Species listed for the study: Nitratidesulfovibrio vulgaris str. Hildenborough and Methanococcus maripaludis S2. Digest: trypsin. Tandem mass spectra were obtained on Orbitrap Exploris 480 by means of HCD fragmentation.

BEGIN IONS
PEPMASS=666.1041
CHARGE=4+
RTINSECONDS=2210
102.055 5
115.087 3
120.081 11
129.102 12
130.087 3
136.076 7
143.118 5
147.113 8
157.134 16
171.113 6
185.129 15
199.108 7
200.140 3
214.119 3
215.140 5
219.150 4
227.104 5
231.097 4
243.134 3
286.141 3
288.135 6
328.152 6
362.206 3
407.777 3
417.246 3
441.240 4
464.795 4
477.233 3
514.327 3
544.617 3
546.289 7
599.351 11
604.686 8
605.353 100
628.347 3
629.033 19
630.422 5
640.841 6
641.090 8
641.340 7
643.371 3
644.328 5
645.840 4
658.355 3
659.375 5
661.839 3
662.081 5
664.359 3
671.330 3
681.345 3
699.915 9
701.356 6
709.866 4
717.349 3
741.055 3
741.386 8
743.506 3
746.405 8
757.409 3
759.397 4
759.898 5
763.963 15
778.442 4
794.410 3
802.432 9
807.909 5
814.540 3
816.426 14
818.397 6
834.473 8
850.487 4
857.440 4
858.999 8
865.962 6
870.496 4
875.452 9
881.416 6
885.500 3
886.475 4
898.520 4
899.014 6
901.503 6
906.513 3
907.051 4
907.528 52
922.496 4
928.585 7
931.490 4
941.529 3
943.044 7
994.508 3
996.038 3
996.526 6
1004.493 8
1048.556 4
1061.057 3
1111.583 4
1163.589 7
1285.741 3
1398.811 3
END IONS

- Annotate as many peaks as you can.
  147.113 (y1 +K), 362.206 (y3 +NT), 477.233 (y4 +D), 645.840 (y11++), 709.866 (y12++ +Q), 759.397 (y13++ +V), 816.426 (y14++ +N), 544.617 (y14+++), 865.962 (y15++ +V), 922.496 (y16++ +L), 996.038 (y17++ +F), 664.359 (y17+++), 741.055 (y19+++ +TE), 640.841 (y22++++ +PEI), 199.108 (b2 +TP), 328.152 (b3 +E), 441.240 (b4 +I), 671.330 (b6 +TE), 818.397 (b7 +F), 931.490 (b8 +L), 129.102 (y1-H2O), 130.087 (y1-NH3), 701.356 (y12-NH3++), 857.440 (y15-NH3++), 171.113 (a2), 661.839 (precursor-NH3++++), 102.055 (imm E), 120.081 (imm F), 641.090 (y22++++ isotope), 641.340 (y22++++ 2nd isotope), 741.386 (y19+++ isotope), 759.898 (y13++ isotope)

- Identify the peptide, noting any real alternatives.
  {"TPEITEFLVNVQKDTNNLKDNTK": 0.99}